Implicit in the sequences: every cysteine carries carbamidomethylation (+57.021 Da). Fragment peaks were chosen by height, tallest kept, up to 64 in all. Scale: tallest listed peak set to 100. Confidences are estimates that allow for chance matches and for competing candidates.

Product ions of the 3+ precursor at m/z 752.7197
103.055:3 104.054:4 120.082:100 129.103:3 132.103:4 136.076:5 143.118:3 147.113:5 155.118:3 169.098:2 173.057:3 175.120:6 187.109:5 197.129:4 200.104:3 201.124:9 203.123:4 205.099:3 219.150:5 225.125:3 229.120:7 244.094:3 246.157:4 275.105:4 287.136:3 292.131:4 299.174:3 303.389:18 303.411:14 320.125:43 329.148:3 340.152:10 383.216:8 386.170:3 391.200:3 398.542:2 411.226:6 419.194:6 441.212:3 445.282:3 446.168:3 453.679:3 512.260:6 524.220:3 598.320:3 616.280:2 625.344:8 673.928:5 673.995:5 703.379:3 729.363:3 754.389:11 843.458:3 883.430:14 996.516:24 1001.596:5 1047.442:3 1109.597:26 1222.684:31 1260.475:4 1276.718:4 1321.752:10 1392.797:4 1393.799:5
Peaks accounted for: 175.120: y1, 246.157: y2, 383.216: y3, 512.260: y4, 625.344: y5, 754.389: y6, 883.430: y7, 996.516: y8, 1109.597: y9, 1222.684: y10, 1321.752: y11, 1392.797: y12, 173.057: b2, 320.125: b3, 419.194: b4, 292.131: a3, 391.200: a4, 200.104: int(GAA), 205.099: int(GF), 244.094: int(GEG), 299.174: int(GAAV), 329.148: int(EGAA), 104.054: imm. M, 120.082: imm. F, 1393.799: y12 isotope
Assignment: DGFVMGEGAAVLLLEELEHAR (prob. 99%)
Molecular formula: C99H158N26O32S; Calculated monoisotopic mass: 2255.1256 Da; Mass error: +5.2 ppm; Explained intensity: 65%; Observed mass: 2255.137 Da; Residues whose order the peaks leave open: D1-G2, M5-A9

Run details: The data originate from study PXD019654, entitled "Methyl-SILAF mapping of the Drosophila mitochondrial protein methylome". In terms of species, the sample is from Drosophila melanogaster. Protein digestion was performed with trypsin. Fragmented by HCD.